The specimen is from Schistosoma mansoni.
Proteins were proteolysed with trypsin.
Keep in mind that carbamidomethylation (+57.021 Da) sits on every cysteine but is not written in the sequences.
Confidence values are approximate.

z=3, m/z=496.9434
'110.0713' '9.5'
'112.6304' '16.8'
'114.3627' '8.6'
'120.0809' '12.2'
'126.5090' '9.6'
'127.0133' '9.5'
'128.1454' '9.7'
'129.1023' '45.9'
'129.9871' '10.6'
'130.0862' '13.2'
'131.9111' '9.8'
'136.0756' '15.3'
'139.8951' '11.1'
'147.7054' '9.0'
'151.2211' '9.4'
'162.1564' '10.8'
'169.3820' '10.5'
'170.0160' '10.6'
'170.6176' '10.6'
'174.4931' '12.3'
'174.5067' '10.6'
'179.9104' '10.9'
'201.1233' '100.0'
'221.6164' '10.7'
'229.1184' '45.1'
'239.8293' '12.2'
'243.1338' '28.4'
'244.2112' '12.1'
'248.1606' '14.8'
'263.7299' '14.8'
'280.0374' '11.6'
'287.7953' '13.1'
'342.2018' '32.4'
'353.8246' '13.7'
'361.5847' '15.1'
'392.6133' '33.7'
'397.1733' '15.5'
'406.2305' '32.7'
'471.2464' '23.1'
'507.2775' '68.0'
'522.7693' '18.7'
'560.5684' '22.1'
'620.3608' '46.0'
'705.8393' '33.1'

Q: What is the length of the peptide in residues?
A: Residue count: 14.

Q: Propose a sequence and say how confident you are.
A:
1. DLLEVADILTSATK	very strong

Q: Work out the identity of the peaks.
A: 248.16 y2+, 406.23 y4+, 507.28 y5+, 620.36 y6+, 229.12 b2+, 342.20 b3+, 471.25 b4+, 129.10 y1-H2O+, 130.09 y1-NH3+, 201.12 a2+, 243.13 int LE

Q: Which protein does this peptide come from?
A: GrpE protein homolog (A0A3Q0KGT2), residues 113 to 126.

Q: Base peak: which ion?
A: Assignment for m/z 201.1233: a2+, i.e. the first 2 residues (DL), charge 1+, minus CO.

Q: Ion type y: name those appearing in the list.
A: y2, y4, y5 and y6.

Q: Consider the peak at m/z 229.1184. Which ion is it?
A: m/z 229.1184 is assigned as b2+, that is, the first 2 residues (DL), charge 1+.